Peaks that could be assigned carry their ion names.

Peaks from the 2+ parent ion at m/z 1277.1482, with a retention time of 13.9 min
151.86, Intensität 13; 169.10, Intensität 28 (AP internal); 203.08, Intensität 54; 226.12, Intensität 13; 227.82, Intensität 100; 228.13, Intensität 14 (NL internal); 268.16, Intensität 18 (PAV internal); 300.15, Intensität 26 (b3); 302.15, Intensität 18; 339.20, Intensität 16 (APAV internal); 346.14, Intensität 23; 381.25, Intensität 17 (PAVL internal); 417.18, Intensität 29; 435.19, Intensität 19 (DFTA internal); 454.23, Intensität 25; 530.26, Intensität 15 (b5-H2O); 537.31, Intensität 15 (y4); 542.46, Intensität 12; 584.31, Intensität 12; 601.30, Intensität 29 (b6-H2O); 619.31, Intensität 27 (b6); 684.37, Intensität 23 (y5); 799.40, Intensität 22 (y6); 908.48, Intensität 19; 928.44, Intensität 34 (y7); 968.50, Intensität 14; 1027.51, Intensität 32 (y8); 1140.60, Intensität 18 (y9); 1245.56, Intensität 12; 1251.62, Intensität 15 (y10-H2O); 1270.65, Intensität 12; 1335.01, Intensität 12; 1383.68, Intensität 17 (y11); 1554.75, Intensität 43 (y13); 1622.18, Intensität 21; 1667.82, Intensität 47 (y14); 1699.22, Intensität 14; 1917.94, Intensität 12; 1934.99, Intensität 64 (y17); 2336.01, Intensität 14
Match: ALDFTAPAVLGNNEIVEDFNLYK
How sure: 99%
Calculated monoisotopic mass: 2552.2799 Da
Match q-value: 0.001
Species: Campylobacter jejuni
Observed mass: 2552.282 Da
Residues the ladder does not order: A1-D3, F4-A6, P7-V9, G11-N12, N13-E14, N20-K23

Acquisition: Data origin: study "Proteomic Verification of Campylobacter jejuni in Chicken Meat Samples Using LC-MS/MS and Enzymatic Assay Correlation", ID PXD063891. In terms of species, the sample is from Campylobacter jejuni. Colonies lysed in urea or SDS loading buffer with heat, short SDS-PAGE stacking into one band, in-gel trypsin digestion, desalting; nanoLC C18 20-min gradient, Orbitrap Exploris 240 positive mode DDA. The sample was digested using trypsin. For these measurements the instrument was Orbitrap Exploris 240.